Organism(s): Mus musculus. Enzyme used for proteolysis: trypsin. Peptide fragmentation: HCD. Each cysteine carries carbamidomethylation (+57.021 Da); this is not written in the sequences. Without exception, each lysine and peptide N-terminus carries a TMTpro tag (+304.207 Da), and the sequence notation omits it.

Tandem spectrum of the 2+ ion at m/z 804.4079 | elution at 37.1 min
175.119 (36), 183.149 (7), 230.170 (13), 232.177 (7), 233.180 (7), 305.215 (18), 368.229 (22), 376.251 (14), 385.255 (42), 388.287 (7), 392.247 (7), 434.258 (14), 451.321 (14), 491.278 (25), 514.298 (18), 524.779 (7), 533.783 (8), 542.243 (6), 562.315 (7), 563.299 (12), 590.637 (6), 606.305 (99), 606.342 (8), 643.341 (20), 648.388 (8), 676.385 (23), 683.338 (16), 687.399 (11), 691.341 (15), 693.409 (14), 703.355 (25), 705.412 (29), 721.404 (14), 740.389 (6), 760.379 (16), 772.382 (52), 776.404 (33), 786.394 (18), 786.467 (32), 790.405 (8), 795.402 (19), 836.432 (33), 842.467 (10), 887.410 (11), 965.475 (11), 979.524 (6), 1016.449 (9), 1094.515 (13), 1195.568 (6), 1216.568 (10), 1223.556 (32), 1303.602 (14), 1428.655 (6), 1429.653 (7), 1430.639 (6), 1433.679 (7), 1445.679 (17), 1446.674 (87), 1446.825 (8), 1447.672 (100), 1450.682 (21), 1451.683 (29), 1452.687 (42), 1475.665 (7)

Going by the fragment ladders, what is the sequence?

Precursor m/z 804.4079 at 2+ works out to 1606.801 Da neutral mass.

The y ladder begins at 19.018 (water plus a proton) and is read from the C-terminus:
y1 175.119: +156.101 = R
y3 385.255: +210.136 = a gap consistent with L/I + P
y4 514.298: +129.043 = E
y5 643.341: +129.043 = E
y6 772.382: +129.041 = E
y7 887.410: +115.028 = D
y8 1016.449: +129.039 = E
y10 1216.568: +200.119 = a gap consistent with L/I + S, or T + V
From the last y ion up to MH+: 391.24 = S with the terminal +304.21

Take a proton (1.007) as the start and read the b series from the N-terminus:
b1 392.247: +391.240 = S with the terminal +304.21
b 721.404: +329.157 = a stretch that the mass alone does not identify
b 836.432: +115.028 = D
b 965.475: +129.043 = E
b 1094.515: +129.040 = E
b 1223.556: +129.041 = E
Beyond the last b ion, up to the whole peptide (MH+, less water): 366.24 = a stretch that the mass alone does not identify

Result: S{200.119}EDEEE{210.136}R, incomplete where a mass is shown.

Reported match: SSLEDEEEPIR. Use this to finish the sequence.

- SL: calculated 200.116, observed 200.119
- PI: calculated 210.137, observed 210.136
Total: 1606.801 Da calculated, 1606.801 Da from the precursor.

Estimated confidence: 99%
Matched peaks:
175.119  y1
385.255  y3
514.298  y4
643.341  y5
772.382  y6
887.410  y7
1016.449  y8
1216.568  y10
392.247  b1
721.404  b4
836.432  b5
965.475  b6
1094.515  b7
1223.556  b8
368.229  y3-17
693.409  a4
1195.568  a8
795.402  prec-18^2
305.215  whole tag